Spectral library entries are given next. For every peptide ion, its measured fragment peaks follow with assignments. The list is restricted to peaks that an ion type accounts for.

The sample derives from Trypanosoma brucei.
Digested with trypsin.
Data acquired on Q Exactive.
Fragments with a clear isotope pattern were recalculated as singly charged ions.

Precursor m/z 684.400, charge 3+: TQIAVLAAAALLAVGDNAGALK
<pre>
129.10/6 y1-18
130.09/6 y1-17
147.11/18 y1
185.13/3 int. IA
230.11/50 b2
260.20/8 y2
284.20/6 int. IAV
327.20/5 int. LAAA
331.23/3 y3
343.20/19 b3
388.25/8 y4
414.24/5 b4
459.29/5 y5
513.31/7 b5
573.34/6 y6
688.36/21 y7
697.43/9 b7
745.38/100 y8
768.46/16 b8
839.50/91 b9
844.45/76 y9
910.54/48 b10
911.53/13 y20^2
915.49/72 y10
1023.62/26 b11
1028.57/33 y11
</pre>
Conf.: 99%

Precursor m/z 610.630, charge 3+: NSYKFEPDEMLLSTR
<pre>
102.06/28 immonium E
104.05/38 immonium M
120.08/61 immonium F
136.08/63 immonium Y
158.09/5 y1-17
161.09/8 int. ST-28
171.08/9 int. ST-18
173.13/8 int. LS-28
174.09/16 a2
175.12/26 y1
189.09/19 int. ST
199.18/12 int. LL-28
201.12/13 int. LS
202.08/15 b2
213.09/18 int. PD
227.18/5 int. LL
363.20/48 y3
476.28/100 y4
589.37/64 y5
720.40/30 y6
769.34/12 b6
849.45/12 y7
964.42/5 b8-17
981.44/6 b8
1061.53/5 y9
1110.46/10 b9
</pre>
Conf.: 99%

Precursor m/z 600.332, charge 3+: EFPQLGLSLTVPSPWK
<pre>
101.07/6 immonium Q
102.06/12 a1
120.08/39 immonium F
129.10/55 y1-18
130.09/11 y1-17
147.11/29 y1
159.09/5 immonium W
249.12/32 a2
277.12/7 b2
307.67/14 y5^2
333.19/4 y2
339.20/11 int. PQL
430.25/45 y3
484.21/4 b4-18
517.28/6 y4
596.32/9 y5-18
614.33/100 y5
713.40/9 y6
785.42/5 b7
814.45/19 y7
</pre>
Conf.: 99%